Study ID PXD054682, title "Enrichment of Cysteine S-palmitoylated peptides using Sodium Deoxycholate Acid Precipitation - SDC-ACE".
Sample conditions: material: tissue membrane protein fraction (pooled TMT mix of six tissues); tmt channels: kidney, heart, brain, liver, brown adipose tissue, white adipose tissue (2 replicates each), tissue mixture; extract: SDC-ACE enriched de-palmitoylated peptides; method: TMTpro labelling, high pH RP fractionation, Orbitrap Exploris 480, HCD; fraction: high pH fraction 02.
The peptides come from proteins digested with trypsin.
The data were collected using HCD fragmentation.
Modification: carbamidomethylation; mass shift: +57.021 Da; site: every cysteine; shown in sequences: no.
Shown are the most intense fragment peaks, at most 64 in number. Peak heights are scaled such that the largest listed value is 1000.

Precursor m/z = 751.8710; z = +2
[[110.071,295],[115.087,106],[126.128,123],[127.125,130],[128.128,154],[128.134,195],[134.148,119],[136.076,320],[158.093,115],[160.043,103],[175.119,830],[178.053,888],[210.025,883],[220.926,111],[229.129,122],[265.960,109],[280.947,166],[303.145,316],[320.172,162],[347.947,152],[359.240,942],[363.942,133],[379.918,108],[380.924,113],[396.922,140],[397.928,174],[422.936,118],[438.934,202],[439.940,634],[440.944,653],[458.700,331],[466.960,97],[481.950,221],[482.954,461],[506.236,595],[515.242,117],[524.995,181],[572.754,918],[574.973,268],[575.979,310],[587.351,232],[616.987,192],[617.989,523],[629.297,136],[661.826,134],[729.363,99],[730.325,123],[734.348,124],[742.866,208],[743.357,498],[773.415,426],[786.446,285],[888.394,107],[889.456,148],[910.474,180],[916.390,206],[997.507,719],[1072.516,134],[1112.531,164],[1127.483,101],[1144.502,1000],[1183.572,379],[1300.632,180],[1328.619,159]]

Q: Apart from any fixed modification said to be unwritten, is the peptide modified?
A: None to report.

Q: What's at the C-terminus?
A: Arginine [R].

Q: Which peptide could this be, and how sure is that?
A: YRADSHGELDLAR
Estimated confidence: very high

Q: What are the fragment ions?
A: 110.071 = imm. H, 136.076 = imm. Y, 158.093 = y1-NH3, 175.119 = y1, 229.129 = y2-NH3, 303.145 = b2-NH3, 320.172 = b2, 359.240 = y3, 458.700 = b8 2+, 506.236 = b4, 515.242 = b9 2+, 572.754 = b10 2+, 587.351 = y5, 629.297 = b11 2+, 661.826 = y12-NH3 2+, 730.325 = b6, 742.866 = prec-H2O 2+, 743.357 = prec-NH3 2+, 773.415 = y7, 888.394 = a8, 910.474 = y8, 916.390 = b8, 997.507 = y9, 1112.531 = y10, 1127.483 = b10-NH3, 1144.502 = b10, 1183.572 = y11, 1300.632 = a12, 1328.619 = b12

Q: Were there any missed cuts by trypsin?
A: Cleavage did not occur after R2; the total is 1.

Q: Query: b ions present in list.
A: b2, b4, b6, b8, b9, b10, b11 and b12.

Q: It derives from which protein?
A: Acyl-coenzyme A thioesterase 1 (Acot1, O55137, Mus musculus), residues 52 to 64 (other genes whose proteins hold it: 5).